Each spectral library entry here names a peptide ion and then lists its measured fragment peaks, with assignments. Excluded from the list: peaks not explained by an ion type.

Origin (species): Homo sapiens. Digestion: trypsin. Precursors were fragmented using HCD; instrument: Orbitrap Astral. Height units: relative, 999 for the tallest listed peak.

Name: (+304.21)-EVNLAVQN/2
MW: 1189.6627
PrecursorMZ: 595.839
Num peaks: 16
228.13 138 int(NL)
243.11 342 y(2)-H2O
244.09 206 y(2)-NH3
261.12 153 y(2)
305.21 61 whole tag
406.26 47 a(1)
434.26 215 b(1)
515.32 33 b(2)-H2O
533.33 198 b(2)
619.37 43 a(3)
647.37 999 b(3)
732.45 72 a(4)
760.45 360 b(4)
803.49 49 a(5)
831.49 490 b(5)
930.56 166 b(6)
P(correct): 99%

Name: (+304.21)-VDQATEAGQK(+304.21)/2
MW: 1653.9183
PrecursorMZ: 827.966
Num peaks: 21
173.09 150 int(AT)
305.22 934 whole tag
376.29 591 a(1)
404.29 727 b(1)
451.32 999 y(1)
519.31 776 b(2)
579.38 318 y(2)
619.37 155 a(3)
636.40 987 y(3)
707.43 825 y(4)
718.41 344 b(4)
818.97 179 precursor-H2O++
819.45 291 b(5)
836.48 409 y(5)
930.49 300 b(6)-H2O
937.52 429 y(6)
948.50 517 b(6)
1019.53 258 b(7)
1136.62 687 y(8)
1204.61 234 b(9)
1251.64 480 y(9)
P(correct): 99%

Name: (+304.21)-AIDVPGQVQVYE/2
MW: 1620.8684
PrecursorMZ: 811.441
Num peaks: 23
136.08 221 immonium Y
148.06 33 y(1)
155.08 56 int(PG)
186.09 36 int(GQ)
200.14 148 int(QV-CO)
228.13 243 int(QV)
235.14 95 int(VY-CO)
263.14 38 int(VY)
283.14 447 int(PGQ)
311.12 100 y(2)
348.26 33 a(1)
376.25 187 b(1)
382.21 126 int(VPGQ)
489.33 74 b(2)
510.27 78 int(PGQVQ)
604.36 792 b(3)
609.33 37 int(PGQVQV)
675.43 124 a(4)
703.43 999 b(4)
857.51 52 b(6)
985.56 184 b(7)
1084.63 89 b(8)
1212.69 31 b(9)
P(correct): 99%

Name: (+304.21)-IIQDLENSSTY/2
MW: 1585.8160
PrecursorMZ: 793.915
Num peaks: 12
136.07 299 immonium Y
182.08 173 y(1)
265.12 105 y(2)-H2O
305.22 192 whole tag
357.17 324 int(IQD)
358.16 127 int(DLE)
390.30 180 a(1)
418.30 587 b(1)
531.38 459 b(2)
774.47 999 b(4)
887.56 394 b(5)
1016.60 146 b(6)
P(correct): 99%